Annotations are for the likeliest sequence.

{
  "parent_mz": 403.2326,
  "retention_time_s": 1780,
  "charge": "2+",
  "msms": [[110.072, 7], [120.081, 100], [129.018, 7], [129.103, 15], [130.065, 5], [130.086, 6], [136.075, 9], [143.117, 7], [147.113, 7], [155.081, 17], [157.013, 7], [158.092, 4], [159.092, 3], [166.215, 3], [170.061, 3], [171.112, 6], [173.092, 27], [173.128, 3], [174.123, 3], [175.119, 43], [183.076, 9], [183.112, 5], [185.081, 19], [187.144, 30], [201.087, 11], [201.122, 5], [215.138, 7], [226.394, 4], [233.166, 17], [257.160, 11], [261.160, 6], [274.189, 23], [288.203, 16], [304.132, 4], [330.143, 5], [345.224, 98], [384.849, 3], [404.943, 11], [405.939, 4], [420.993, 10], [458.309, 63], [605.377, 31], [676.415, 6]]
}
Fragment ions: 175.12 is y1+ +R, 274.19 is y2+ +V, 345.22 is y3+ +A, 458.31 is y4+ +L, 605.38 is y5+ +F, 676.42 is y6+ +A, 201.09 is b2+ +EA, 158.09 is y1-NH3+, 257.16 is y2-NH3+, 183.08 is b2-H2O+, 330.14 is b3-H2O+, 173.09 is a2+, 143.12 is int. AV-CO, 171.11 is int. AV, 233.17 is int. FL-CO, 261.16 is int. FL, 120.08 is Imm-F
Proposed sequence: EAFLAVR
Confidence: 99%
Modified residues: none
Formula: C37H60N10O10
Precursor mass error: +1.6 ppm
Intensity explained: 69%
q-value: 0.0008
Observed mass: 804.451 Da

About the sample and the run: The digestion used trypsin. Peptides were fragmented with HCD and the spectra were recorded on Q Exactive.